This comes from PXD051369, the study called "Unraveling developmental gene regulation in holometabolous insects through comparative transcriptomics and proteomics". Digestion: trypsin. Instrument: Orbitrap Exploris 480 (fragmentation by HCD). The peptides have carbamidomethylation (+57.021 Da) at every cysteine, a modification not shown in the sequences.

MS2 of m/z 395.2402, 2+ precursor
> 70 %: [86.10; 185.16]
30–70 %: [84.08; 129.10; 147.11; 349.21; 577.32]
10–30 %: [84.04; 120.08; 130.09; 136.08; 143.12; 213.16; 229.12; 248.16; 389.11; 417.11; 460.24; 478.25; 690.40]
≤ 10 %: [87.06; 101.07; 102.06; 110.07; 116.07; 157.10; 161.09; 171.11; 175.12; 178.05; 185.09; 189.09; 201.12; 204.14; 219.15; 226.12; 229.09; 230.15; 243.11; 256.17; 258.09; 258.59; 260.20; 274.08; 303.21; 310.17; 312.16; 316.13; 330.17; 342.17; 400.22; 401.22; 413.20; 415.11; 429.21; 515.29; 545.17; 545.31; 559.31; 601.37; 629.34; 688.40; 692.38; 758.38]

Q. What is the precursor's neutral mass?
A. Neutral mass: 788.466 Da; formula: (m/z − 1.00728) × 2.

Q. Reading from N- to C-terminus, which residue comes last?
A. K (lysine).

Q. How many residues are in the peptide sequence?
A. Number of residues: 7.

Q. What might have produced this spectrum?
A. VIVETTK (prob. 99%)

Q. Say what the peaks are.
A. 84.04 imm(E-18) | 84.08 imm(K-17) | 86.10 imm(L/I) | 102.06 imm(E) | 129.10 y1-18 | 130.09 y1-17 | 147.11 y1 | 185.16 a2 | 201.12 internal VE-28 | 213.16 b2 | 229.12 internal VE | 230.15 y2-18 | 248.16 y2 | 312.16 internal VET-18 | 330.17 internal VET | 349.21 y3 | 460.24 y4-18 | 478.25 y4 | 559.31 y5-18 | 577.32 y5 | 690.40 y6

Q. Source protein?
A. Lipid storage droplets surface-binding protein 2 (100270785, A0A8R2G7F3), residues 101 to 107; the same sequence is also encoded elsewhere (other genes: 1).

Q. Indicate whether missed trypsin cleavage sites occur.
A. Zero missed sites.